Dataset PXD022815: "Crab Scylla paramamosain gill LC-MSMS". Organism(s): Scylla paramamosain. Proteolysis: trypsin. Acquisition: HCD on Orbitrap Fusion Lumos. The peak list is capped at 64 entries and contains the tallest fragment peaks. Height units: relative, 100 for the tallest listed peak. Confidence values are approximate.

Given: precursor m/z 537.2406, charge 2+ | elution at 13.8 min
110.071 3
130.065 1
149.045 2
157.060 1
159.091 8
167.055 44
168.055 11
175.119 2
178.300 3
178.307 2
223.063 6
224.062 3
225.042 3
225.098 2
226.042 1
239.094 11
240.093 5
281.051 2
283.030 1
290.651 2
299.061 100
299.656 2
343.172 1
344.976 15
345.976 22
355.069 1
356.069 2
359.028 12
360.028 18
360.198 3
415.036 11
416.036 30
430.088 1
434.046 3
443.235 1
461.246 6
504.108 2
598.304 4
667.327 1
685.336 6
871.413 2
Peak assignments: y1 +R = 175.119 | y4 +GGA = 360.198 | y5 +T = 461.246 | y6 +H = 598.304 | y6(2+) = 299.656 | y7 +S = 685.336 | y7(2+) = 343.172 | y8 +W = 871.413 | y5-18 = 443.235 | y6-18(2+) = 290.651 | y7-18 = 667.327 | imm. H = 110.071 | imm. W = 159.091
ID: SDWSHTGGAR
Probability correct: 0.90
Other possibilities: none in contention
Modifications: none; Chemical formula: C44H64N16O16; Calculated monoisotopic mass: 1072.4686 Da; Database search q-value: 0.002; Protein: DnaJ homolog subfamily C member 10 (O3P69_013691, A0AAW0SR35); Position in protein: 198-207; Protein's organism: Scylla paramamosain; Measured neutral mass: 1072.467 Da; Termini: one end was not made by the enzyme